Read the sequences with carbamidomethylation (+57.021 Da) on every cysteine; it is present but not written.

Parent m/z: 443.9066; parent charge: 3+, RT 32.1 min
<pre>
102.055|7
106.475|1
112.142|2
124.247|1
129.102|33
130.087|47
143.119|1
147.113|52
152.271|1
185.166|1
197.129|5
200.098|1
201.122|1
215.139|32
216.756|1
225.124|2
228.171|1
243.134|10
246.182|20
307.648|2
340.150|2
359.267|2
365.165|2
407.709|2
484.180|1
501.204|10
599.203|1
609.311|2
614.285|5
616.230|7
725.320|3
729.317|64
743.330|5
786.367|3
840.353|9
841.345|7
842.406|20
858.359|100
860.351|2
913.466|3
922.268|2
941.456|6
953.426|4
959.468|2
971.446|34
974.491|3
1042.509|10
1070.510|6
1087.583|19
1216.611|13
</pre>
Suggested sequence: IELDRNDDIVK (99%)
PTMs: none; Formula: C56H96N16O21; Monoisotopic mass: 1328.6936 Da; Precursor mass error: +3.3 ppm; Explained intensity: 51%; Backbone bonds with an ion: 6 of 10; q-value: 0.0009; Protein: proton-translocating NAD(P)(+) transhydrogenase (TPE_1738, S5ZNP3); Observed mass: 1328.698 Da; Residues the ladder does not order: D4-D8
Peaks accounted for: imm(E) = 102.06, y1-H2O = 129.10, y1-NH3 = 130.09, y1 = 147.11, a2 = 215.14, b2-H2O = 225.12, y2-H2O = 228.17, b2 = 243.13, y2 = 246.18, y3 = 359.27, internal DRND = 501.20, b8-H2O = 953.43, b8 = 971.45, y8 = 974.49, y9 = 1087.58, y10 = 1216.61

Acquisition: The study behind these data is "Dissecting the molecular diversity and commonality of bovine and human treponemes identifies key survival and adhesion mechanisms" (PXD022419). Experimental condition: organism: Treponema pedis; material: cell pellet. Proteins were subjected to digestion with trypsin. The instrument was Q Exactive.